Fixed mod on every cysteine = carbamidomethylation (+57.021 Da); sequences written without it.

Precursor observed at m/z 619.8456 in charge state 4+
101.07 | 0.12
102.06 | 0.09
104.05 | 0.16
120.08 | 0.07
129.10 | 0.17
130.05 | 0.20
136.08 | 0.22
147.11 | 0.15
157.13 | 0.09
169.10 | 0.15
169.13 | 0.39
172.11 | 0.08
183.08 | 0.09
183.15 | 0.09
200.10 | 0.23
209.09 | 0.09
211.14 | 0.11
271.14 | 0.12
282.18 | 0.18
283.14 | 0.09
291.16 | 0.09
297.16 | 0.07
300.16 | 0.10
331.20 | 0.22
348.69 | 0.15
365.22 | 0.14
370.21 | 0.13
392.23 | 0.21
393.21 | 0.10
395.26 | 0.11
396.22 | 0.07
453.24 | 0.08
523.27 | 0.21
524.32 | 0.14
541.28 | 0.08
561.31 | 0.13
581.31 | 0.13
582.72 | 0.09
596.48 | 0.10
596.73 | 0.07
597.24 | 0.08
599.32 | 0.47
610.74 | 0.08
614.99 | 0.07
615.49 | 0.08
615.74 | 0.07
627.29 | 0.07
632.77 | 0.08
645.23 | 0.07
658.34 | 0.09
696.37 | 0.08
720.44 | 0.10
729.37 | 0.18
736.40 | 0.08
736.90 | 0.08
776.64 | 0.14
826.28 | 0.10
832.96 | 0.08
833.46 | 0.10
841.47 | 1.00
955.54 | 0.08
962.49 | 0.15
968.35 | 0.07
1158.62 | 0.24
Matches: {"AQAVTQPVPLANKPVPAQSTFPSK": "90%"}
Modified residues: none
Chemical formula: C112H182N30O33
Theoretical neutral mass: 2475.3486 Da
Mass error: +1.9 ppm
Backbone bonds with an ion: 11 of 23
Neutral mass: 2475.353 Da
Ion assignments: 101.07 Imm-Q, 120.08 Imm-F, 129.10 y1-H2O, 147.11 y1, 169.10 int. PA, 172.11 a2, 183.08 b2-NH3, 183.15 int. PL-CO, 200.10 b2, 211.14 int. PL, 271.14 b3, 282.18 int. PLA, 297.16 int. PAQ, 331.20 y3, 365.22 int. PVPA, 370.21 b4, 396.22 int. PLAN, 453.24 b5-H2O, 524.32 int. PLANK, 561.31 y16 3+, 581.31 b6-H2O, 599.32 b6, 696.37 b7, 736.40 y14 2+, 736.90 y14 2+ isotope, 832.96 y16-NH3 2+, 833.46 y16-NH3 2+ isotope, 841.47 y16 2+, 962.49 y9, 1158.62 y11

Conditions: Sample source (organism): Homo sapiens. Recorded for this sample: material: cells; strain: 143B.TK- and its rho0 derivative (mixed); method: SILAC labelling, Q Exactive; silac mix: rho0 cells versus parental 143B.TK- cells. Protease for the digest: trypsin. For these spectra the fragmentation method was HCD.